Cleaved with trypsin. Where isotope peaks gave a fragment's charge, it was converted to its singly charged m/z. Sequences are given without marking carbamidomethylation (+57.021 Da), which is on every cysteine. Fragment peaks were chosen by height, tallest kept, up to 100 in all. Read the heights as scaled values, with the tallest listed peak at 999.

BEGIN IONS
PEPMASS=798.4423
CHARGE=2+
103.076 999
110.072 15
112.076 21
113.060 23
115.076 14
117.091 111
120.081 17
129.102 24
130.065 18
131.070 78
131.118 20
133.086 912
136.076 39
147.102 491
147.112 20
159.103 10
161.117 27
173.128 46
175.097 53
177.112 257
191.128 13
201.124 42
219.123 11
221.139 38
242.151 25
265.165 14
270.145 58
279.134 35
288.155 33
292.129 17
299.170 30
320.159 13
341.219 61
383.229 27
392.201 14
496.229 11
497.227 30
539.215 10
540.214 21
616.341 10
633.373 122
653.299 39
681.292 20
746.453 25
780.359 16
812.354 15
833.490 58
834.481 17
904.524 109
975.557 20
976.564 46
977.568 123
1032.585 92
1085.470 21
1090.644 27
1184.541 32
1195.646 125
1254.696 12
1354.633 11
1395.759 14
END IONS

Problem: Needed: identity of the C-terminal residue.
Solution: Arginine, symbol R.

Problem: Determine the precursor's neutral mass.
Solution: Take the m/z, subtract 1.00728, multiply what remains by 2, and you get 1594.870 Da.

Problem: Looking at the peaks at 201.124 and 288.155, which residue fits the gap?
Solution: Observed 87.031, residue mass 87.032, matched to serine (S).

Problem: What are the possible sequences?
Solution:
1. SLSIYQASIPTFLR - confident, 99%

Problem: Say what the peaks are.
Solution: y5 633.373; y6 746.453; y7 833.490; y8 904.524; y9 1032.585; y10 1195.646; y12 1395.759; b2 201.124; b3 288.155; y5-NH3 616.341; b3-H2O 270.145; b4-H2O 383.229; a2 173.128; immonium F 120.081; immonium Y 136.076

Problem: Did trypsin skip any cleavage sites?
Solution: It has none.